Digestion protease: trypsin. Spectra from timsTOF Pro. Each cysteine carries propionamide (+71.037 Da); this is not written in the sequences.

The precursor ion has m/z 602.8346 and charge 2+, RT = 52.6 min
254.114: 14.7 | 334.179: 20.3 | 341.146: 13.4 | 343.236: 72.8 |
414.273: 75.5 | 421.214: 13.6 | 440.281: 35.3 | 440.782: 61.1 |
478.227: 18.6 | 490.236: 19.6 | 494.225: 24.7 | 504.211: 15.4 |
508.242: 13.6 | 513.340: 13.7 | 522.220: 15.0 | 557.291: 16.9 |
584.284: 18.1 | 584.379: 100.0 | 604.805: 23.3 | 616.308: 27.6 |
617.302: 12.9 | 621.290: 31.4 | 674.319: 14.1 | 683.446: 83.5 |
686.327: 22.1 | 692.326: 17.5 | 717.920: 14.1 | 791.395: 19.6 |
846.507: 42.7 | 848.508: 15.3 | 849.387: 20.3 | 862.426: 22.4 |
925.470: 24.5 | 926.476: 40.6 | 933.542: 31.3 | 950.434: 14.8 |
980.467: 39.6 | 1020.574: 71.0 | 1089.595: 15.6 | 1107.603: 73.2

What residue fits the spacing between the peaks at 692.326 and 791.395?
Gap 99.069: valine (V), residue mass 99.068.

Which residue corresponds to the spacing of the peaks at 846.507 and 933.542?
The residue matching the gap of 87.035 is serine (S), residue mass 87.032.

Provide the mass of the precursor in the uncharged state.
1203.655 Da, obtained as 2 × (m/z − 1.00728).

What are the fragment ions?
343.236 (y3 +PVK), 414.273 (y4 +A), 513.340 (y5 +V), 584.379 (y6 +A), 683.446 (y7 +V), 846.507 (y8 +Y), 933.542 (y9 +S), 1020.574 (y10 +S), 1107.603 (y11 +S), 522.220 (b5), 621.290 (b6 +V), 692.326 (b7 +A), 791.395 (b8 +V), 862.426 (b9 +A), 1089.595 (y11-H2O), 254.114 (b3-H2O), 341.146 (b4-H2O), 504.211 (b5-H2O), 674.319 (b7-H2O), 494.225 (a5), 334.179 (internal YVA)

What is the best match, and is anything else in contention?
PSSSYVAVAPVK
Confidence: 99%

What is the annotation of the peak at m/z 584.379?
mz=584.379; ion=y6; description=the last 6 residues (AVAPVK), charge 1+

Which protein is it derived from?
Isoform XA of Plasma membrane calcium-transporting ATPase 4 (ATP2B4, P23634-2), residues 1135 to 1146 (other genes whose proteins hold it: 1).

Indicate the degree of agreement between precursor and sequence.
Theoretical m/z 602.8322; mass error +3.9 ppm.